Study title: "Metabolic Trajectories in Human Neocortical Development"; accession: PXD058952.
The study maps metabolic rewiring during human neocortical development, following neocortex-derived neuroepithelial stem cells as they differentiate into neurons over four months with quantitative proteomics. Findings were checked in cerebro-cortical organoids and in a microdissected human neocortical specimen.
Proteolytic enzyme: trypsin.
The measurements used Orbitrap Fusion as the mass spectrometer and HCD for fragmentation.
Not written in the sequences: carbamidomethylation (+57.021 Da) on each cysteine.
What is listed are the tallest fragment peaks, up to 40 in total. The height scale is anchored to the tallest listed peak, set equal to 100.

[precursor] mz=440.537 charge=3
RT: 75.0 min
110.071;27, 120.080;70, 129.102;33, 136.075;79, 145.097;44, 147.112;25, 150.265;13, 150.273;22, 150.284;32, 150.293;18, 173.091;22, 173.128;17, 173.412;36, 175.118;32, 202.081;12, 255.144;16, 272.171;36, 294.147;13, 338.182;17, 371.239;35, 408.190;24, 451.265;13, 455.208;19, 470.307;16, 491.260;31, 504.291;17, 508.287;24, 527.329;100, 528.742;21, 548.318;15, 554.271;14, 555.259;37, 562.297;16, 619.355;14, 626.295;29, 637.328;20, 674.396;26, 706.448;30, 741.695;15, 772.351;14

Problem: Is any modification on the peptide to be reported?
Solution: Yes. Present: oxidation on M10.

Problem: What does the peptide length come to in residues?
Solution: It has 11 residues.

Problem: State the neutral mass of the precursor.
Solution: Computed: 1318.589 Da. Method: (m/z − 1.00728) × 3.

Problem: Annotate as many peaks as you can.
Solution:
147.112: y1
294.147: y2
408.190: y3
555.259: y4
626.295: y5
202.081: b2
129.102: y1-18
491.260: y4-64
562.297: y5-64
120.080: Imm-F
136.075: Imm-Y

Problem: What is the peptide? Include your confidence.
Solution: NSLESYAFNM[Oxidation]K [99%]
Probable co-eluting peptide: VLHTPPFGVVPR, charge 3, m/z 440.26; its peaks: y1 175.118, y2 272.171, y3 371.239, b4 451.265, y4 470.307, y5 527.329, b5 548.318, y6 674.396